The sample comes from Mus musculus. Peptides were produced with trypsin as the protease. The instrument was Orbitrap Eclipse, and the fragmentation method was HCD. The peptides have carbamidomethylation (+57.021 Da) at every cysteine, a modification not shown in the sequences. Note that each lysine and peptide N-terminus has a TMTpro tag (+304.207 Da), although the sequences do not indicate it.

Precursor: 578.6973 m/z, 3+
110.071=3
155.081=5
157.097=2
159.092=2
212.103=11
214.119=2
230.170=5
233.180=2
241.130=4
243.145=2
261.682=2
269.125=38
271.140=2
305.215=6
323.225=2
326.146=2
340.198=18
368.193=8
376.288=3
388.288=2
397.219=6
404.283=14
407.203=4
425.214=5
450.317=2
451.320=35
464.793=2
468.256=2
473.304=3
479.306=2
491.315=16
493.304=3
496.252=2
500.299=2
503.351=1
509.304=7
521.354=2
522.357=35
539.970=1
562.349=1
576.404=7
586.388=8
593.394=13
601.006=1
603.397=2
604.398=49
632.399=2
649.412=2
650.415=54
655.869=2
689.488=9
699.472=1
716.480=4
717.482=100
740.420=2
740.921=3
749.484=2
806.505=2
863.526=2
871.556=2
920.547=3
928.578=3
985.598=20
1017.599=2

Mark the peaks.
155.081 [internal PG], 157.097 [internal GV], 212.103 [internal PGG], 214.119 [internal GGV], 261.682 [y2 2+], 269.125 [internal PGGG], 271.140 [internal GGGV], 305.215 [whole tag], 368.193 [internal PGGGV], 376.288 [a1], 404.283 [b1], 425.214 [internal PGGGVG], 451.320 [y1], 473.304 [b2-H2O], 491.315 [b2], 509.304 [y9 2+], 522.357 [y2], 576.404 [a3], 586.388 [b3-H2O], 593.394 [y3], 604.398 [b3], 650.415 [y4], 689.488 [a4], 699.472 [b4-H2O], 717.482 [b4], 749.484 [y5], 806.505 [y6], 863.526 [y7], 871.556 [b6], 920.547 [y8], 928.578 [b7], 985.598 [b8], 1017.599 [y9]

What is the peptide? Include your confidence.
VSLLPGGGVGAAK (99%)